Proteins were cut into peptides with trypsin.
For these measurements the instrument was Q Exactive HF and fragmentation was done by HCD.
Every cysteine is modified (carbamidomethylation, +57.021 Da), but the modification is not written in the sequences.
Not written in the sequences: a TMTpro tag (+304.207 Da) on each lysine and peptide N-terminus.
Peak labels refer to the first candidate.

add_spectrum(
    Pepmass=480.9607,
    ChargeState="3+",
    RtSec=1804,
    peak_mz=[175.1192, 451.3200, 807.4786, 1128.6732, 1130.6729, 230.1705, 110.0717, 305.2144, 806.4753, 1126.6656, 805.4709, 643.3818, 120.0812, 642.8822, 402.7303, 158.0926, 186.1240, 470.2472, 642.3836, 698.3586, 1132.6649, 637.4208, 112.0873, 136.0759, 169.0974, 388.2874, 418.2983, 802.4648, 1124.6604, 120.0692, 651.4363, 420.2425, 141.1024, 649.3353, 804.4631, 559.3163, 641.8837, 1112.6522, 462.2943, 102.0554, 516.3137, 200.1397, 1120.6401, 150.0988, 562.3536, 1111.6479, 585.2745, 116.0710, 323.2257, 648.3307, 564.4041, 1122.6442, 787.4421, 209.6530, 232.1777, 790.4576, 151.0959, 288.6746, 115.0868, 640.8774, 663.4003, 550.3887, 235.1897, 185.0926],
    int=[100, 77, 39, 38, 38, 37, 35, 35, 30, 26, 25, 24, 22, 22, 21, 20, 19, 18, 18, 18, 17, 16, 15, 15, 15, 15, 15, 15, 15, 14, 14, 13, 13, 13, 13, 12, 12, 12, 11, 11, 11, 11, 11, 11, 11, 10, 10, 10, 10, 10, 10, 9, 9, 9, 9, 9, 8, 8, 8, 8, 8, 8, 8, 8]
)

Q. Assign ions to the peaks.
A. 112.0873 is immonium R-NH3; 288.6746 is b2++; 305.2144 is whole tag; 402.7303 is b4++; 420.2425 is b1; 451.3200 is y1; 550.3887 is y2; 559.3163 is b2-NH3; 637.4208 is y3

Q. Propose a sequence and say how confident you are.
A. DRIDSVK
P(correct): 99%

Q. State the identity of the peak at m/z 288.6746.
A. Peak at m/z 288.6746, assigned b2++: the first 2 residues (DR), charge 2+.

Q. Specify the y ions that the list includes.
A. y1, y2 and y3.

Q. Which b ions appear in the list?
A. b1, b2 and b4.